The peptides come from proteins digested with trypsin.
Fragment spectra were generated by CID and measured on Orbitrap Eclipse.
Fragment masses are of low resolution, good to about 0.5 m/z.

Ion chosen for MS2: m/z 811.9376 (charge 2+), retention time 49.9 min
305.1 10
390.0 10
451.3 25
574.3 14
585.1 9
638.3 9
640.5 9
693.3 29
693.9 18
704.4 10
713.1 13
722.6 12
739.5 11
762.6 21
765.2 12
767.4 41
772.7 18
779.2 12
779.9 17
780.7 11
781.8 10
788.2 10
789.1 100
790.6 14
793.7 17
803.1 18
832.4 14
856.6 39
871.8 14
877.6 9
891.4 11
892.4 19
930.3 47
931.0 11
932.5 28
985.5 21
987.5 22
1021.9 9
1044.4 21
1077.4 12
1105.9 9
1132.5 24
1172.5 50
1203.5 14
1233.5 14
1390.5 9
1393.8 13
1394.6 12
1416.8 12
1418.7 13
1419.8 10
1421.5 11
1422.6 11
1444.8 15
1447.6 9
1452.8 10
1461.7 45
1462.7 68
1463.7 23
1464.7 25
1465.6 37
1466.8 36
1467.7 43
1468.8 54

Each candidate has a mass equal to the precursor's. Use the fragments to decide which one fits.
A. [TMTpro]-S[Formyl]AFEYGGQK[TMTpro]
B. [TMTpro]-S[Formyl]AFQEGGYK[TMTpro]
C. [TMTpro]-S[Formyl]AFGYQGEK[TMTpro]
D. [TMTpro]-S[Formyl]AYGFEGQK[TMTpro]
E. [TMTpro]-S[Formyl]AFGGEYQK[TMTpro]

A fits best. The b and y ions that match come to 12 for A, 6 for B, 7 for C, 7 for D and 8 for E.

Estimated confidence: high, 90%
Identified fragments: y(1) (451.3), b(3) (638.3), y(4) (693.3), b(4) (767.4), precursor-H2O++ (803.1), y(5) (856.6), b(5) (930.3), y(6) (985.5), b(6) (987.5), b(7) (1044.4), y(7) (1132.5), b(8) (1172.5), y(8) (1203.5)